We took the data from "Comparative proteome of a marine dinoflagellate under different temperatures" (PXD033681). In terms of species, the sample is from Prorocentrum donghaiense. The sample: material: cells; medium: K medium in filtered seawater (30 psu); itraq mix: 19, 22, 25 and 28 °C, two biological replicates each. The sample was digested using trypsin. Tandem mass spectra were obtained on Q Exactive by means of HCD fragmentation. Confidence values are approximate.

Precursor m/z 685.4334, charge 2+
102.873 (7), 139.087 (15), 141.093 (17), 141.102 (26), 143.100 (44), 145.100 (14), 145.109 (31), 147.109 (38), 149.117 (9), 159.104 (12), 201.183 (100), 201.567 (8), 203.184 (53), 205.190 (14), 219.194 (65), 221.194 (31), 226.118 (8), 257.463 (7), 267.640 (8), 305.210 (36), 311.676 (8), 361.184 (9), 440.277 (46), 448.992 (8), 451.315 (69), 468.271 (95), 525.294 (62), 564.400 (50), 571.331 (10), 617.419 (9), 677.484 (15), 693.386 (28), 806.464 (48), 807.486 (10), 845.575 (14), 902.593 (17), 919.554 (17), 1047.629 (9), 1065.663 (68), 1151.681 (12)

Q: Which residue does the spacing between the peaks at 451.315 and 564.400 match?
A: The separation is 113.085, consistent with leucine or isoleucine (L/I) at residue mass 113.084.

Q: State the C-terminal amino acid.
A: Lysine [K].

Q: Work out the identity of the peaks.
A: 226.118 internal GPA, 305.210 intact tag, 440.277 a1, 451.315 y1, 468.271 b1, 525.294 b2, 564.400 y2, 677.484 y3, 693.386 b4, 806.464 b5, 845.575 y5, 902.593 y6, 919.554 b6

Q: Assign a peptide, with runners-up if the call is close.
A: [iTRAQ8plex]-YGPAIIK[iTRAQ8plex]
Match confidence: almost certain, 98%

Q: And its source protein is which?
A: Photosystem II Psb31 protein domain-containing protein (PCOR1329_LOCUS52452, A0ABN9UXF4, Prorocentrum cordatum), residues 125 to 131; the same sequence is also encoded elsewhere (other genes: 6).

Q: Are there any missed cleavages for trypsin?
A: No.